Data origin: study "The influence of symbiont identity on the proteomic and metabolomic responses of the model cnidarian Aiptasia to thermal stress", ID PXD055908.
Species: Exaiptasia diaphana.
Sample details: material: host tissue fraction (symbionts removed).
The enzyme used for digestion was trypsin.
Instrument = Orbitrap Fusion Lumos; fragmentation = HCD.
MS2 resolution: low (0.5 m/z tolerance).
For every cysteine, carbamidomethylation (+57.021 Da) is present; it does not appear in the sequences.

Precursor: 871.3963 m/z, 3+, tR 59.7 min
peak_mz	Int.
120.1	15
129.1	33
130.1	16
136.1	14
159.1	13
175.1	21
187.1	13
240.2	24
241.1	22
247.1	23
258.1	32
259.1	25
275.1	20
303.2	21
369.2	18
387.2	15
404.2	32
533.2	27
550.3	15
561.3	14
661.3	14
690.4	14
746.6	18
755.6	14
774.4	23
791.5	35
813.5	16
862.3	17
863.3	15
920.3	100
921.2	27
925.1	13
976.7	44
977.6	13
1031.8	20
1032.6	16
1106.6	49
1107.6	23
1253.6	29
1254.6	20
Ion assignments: y14++ or y7 (920.3); y8 (1106.6); y15++ (976.7); y6 (791.5); b3 (404.2); b2-NH3 (258.1); y9 (1253.6); b4 (533.2); a2 (247.1); b6 (774.4); y8 iso1 (1107.6); y2 (303.2); y1 (175.1); y9 iso1 (1254.6); b2 (275.1); y11-H2O++ (746.6); Imm-F (120.1); b3-NH3 (387.2); Imm-Y (136.1); y11++ (755.6); y4 (561.3); y5 (690.4); b5 (661.3); Imm-W (159.1)
Best hit: (pyro)-QYEEQIVDDQKFWETEEEKR
Reliability: 0.99
Not ruled out: none found
Calculated mass: 2611.1714 Da
Bonds covered: 13 of 19
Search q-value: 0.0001
Source protein: Eukaryotic translation initiation factor 3 subunit A (A0A913WPL8)
Order not shown by the fragments: Q1-Y2, V7-D9, Q10-K11, W13-E14